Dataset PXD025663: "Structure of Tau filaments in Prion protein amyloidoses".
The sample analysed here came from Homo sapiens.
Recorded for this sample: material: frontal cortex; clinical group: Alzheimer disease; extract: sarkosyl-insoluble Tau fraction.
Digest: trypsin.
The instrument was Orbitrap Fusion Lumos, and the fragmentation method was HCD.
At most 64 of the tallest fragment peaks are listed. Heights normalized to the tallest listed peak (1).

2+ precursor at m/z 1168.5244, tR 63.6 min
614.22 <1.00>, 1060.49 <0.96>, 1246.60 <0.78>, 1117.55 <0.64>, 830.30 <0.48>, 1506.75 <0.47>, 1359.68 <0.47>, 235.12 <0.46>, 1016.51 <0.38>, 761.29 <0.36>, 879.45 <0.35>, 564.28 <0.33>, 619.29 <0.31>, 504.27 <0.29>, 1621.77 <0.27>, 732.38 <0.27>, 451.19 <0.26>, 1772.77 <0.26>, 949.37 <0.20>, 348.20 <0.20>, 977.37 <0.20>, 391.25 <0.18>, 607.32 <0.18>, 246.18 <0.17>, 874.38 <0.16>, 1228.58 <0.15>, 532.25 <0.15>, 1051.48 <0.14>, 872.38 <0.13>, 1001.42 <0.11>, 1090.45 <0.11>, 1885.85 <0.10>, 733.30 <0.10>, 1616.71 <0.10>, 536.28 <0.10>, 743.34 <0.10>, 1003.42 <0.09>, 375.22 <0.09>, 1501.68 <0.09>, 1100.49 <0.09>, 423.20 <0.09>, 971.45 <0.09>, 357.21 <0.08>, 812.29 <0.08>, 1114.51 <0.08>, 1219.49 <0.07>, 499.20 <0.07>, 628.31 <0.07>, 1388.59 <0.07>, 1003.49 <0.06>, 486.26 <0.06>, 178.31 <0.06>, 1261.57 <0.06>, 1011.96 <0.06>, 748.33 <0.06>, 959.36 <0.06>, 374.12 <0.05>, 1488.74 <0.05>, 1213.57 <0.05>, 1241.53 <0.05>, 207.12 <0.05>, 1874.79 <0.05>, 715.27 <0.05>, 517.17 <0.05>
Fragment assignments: y(2)+ +VK at 246.18, y(3)+ +E at 375.22, y(4)+ +E at 504.27, y(5)+ +D at 619.29, y(6)+ +L at 732.38, y(7)+ +F at 879.45, y(8)+ +H at 1016.51, y(9)+ +T at 1117.55, y(10)+ +E at 1246.60, y(11)+ +L at 1359.68, y(12)+ +F at 1506.75, y(13)+ +D at 1621.77, y(14)+ +C(+47.98) at 1772.77, y(15)+ +L at 1885.85, y(16)++ +H at 1011.96, y(17)++ +P at 1060.49, b(4)+ at 451.19, b(5)+ +L at 564.28, b(6)+ +C(+47.98) at 715.27, b(7)+ +D at 830.30, b(8)+ +F at 977.37, b(9)+ +L at 1090.45, b(10)+ +E at 1219.49, y(3)-H2O+ at 357.21, y(4)-H2O+ at 486.26, y(10)-H2O+ at 1228.58, y(12)-H2O+ at 1488.74, y(17)-H2O++ at 1051.48, b(7)-H2O+ at 812.29, b(8)-H2O+ at 959.36, a(4)+ at 423.20, a(5)+ at 536.28, a(8)+ at 949.37, int PH-CO at 207.12, int PH at 235.12, int PHL at 348.20, int DEE at 374.12, int PHLC(+47.98) at 499.20, int HLC(+47.98)D at 517.17, int PHLC(+47.98)D at 614.22, int PHLC(+47.98)DF at 761.29
Call: TDPHLC(+47.98)DFLETHFLDEEVK
Conf.: strong
Modified residues: trioxidation on C6; Molecular formula: C102H150N24O37S; Monoisotopic mass: 2335.0314 Da; Error: +1.2 ppm; Intensity explained: 83%; Bonds covered: 16 of 18; Taxon: Homo sapiens